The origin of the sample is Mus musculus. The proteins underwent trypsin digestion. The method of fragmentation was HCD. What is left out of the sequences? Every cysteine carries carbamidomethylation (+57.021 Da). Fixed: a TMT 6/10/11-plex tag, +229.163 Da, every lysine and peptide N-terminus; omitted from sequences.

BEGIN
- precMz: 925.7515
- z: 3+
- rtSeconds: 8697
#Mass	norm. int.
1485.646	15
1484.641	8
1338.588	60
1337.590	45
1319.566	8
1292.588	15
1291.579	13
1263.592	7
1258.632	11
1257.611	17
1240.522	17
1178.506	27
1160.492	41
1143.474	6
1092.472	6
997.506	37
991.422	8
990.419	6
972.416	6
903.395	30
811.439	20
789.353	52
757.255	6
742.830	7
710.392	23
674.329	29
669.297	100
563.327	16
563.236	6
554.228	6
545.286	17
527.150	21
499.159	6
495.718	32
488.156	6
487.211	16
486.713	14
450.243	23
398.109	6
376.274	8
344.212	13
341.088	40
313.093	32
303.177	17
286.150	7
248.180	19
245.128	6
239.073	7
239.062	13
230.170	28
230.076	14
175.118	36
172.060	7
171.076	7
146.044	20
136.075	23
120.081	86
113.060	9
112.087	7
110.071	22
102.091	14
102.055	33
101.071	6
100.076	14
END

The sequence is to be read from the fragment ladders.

The precursor has m/z 925.7515 and charge 3+, which gives a neutral mass of 2774.233 Da.

y series read C-terminus first; origin at water plus a proton (19.018):
y1 175.118: +156.100 = R
y2 303.177: +128.059 = Q
y3 450.243: +147.066 = F
y4 563.327: +113.084 = L/I
y5 710.392: +147.065 = F
y6 811.439: +101.047 = T
y ion 997.506: +186.067 = maybe W, or A + D, or E + G; order not shown
y ion 1240.522: +243.016 = Y(+79.97)
y ion 1337.590: +97.068 = P
y ion 1484.641: +147.051 = F
Delta mass, final y ion to intact peptide (MH+): 1290.60 = residues left unassigned

b series, N-terminal end first, starting from the mass of a proton (1.007):
b1 344.212: +343.205 = N with the terminal +229.16
b3 545.286: +201.074 = maybe N + S; order not shown
b4 674.329: +129.043 = E
b5 789.353: +115.024 = D
b6 903.395: +114.042 = N
b7 990.419: +87.024 = S
b9 1178.506: +188.087 = maybe S + T; order not shown
b10 1291.579: +113.073 = L/I

These steps get as far as N<201.074>EDNS<188.087>LFPY[Phospho]<186.067>TFLFQR, leaving the gaps open. Any L could be I.

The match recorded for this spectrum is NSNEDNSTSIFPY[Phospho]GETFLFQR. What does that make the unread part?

SN accounts for the 201.074 gap (calc. 201.075).
TS accounts for the 188.087 gap (calc. 188.080).
GE accounts for the 186.067 gap (calc. 186.064).
Calculated mass 2774.243 Da; observed 2774.233 Da.

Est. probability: 99%
Ions assigned:
imm Q 101.071
imm E 102.055
imm R-NH3 112.087
imm F 120.081
imm Y 136.075
y_1+ 175.118
int. DN 230.076
intact tag 230.170
int. FP 245.128
y_2-NH3+ 286.150
y_2+ 303.177
int. PY[Phospho]-CO 313.093
int. PY[Phospho] 341.088
b_1+ 344.212
int. PY[Phospho]G 398.109
y_3+ 450.243
int. FPY[Phospho] 488.156
int. PY[Phospho]GE 527.150
b_3+ 545.286
y_4+ 563.327
y_10++ 669.297
b_4+ 674.329
y_5+ 710.392
y_11++ 742.830
b_5+ 789.353
y_6+ 811.439
b_6+ 903.395
b_7-H2O+ 972.416
b_7+ 990.419
b_7+ iso1 991.422
y_8+ 997.506
b_9-H2O+ 1160.492
b_9+ 1178.506
y_9+ 1240.522
a_10+ 1263.592
b_10+ 1291.579
b_10+ iso1 1292.588
y_10-H2O+ 1319.566
y_10+ 1337.590
y_10+ iso1 1338.588
y_11+ 1484.641